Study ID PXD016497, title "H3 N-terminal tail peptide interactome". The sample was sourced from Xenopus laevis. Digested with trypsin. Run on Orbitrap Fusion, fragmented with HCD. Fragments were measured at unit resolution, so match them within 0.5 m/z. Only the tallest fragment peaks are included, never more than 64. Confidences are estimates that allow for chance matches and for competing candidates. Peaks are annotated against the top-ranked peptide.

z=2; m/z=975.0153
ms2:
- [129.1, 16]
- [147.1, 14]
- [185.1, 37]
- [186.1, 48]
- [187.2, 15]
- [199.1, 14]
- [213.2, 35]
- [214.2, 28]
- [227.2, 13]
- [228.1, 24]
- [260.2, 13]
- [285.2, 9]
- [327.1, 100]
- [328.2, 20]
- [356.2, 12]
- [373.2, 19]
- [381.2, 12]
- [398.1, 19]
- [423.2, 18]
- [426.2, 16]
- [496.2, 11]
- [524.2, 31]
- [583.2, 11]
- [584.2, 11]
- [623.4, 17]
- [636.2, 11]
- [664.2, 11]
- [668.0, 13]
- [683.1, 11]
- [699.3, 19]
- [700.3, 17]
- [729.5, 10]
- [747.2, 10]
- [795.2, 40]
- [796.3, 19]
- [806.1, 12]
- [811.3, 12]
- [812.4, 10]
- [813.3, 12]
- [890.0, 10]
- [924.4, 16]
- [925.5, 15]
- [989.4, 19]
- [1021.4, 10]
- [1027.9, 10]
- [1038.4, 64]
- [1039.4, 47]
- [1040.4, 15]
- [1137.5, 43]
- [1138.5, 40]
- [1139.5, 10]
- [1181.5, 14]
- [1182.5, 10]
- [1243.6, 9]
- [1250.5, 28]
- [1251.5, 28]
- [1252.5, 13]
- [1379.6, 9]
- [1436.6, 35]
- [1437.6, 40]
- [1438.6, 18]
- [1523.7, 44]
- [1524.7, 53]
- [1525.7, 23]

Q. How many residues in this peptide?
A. 18 residues long.

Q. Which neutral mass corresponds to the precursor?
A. Computed: 1948.016 Da. Method: (m/z − 1.00728) × 2.

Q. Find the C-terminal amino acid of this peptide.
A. K, that is, lysine.

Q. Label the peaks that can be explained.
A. 147.1 y1 | 185.1 a2 | 213.2 b2 | 260.2 y2 | 327.1 b3 | 398.1 a4 | 423.2 y3 | 426.2 b4 | 496.2 b5-17 | 524.2 y4 | 623.4 y5 | 699.3 b7 | 795.2 y7 | 796.3 y7 13C | 812.4 b8 | 924.4 y8 | 1021.4 y9-17 | 1038.4 y9 | 1039.4 y9 13C | 1137.5 y10 | 1250.5 y11 | 1379.6 y12 | 1436.6 y13 | 1523.7 y14

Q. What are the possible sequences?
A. VLNVSGELVNEGDVTYIK
How sure: 0.99

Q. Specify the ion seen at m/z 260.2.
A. Peak at m/z 260.2, assigned y2: the last 2 residues (IK), charge 1+.